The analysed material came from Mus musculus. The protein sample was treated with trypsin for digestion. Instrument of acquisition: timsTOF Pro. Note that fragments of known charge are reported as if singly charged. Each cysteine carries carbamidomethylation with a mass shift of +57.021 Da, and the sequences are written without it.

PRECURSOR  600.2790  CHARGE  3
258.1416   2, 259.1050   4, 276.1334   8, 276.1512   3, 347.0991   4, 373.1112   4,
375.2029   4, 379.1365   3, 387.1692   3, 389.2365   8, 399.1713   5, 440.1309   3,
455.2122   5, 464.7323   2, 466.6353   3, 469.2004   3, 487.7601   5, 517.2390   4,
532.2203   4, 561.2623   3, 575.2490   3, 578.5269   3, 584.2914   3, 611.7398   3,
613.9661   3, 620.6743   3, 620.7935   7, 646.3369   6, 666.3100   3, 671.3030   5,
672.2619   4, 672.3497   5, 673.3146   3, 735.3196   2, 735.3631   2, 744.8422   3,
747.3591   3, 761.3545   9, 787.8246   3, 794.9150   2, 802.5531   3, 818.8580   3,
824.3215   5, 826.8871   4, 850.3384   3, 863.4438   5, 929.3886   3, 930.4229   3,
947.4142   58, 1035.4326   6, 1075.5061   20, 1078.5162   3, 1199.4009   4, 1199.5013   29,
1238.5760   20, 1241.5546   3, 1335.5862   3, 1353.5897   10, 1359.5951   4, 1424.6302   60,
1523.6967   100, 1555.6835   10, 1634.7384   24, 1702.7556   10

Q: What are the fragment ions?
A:
- y2-H2O, 258.1416
- b2-NH3, 259.1050
- b2, 276.1334
- y2, 276.1512
- int GEC, 347.0991
- b3, 375.2029
- y3, 389.2365
- int PDIE, 455.2122
- b5, 561.2623
- y5-NH3, 584.2914
- y6, 761.3545
- y8-H2O, 929.3886
- y8, 947.4142
- y9, 1075.5061
- y10, 1238.5760
- y11-H2O, 1335.5862
- y11, 1353.5897
- y12, 1424.6302
- b13, 1523.6967
- b14-H2O, 1634.7384

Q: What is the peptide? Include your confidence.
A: FQVADYKGECPDIEK
Confidence: 0.99
Lower-ranked matches: -

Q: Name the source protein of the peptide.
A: Hyaluronidase-5 (Hyal5, Q812F3), residues 228 to 242.

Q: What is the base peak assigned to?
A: mz=1523.6967; ion=b13; description=the first 13 residues (FQVADYKGECPDI), charge 1+

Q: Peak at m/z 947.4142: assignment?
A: The ion y8 accounts for m/z 947.4142: the last 8 residues (GECPDIEK), charge 1+.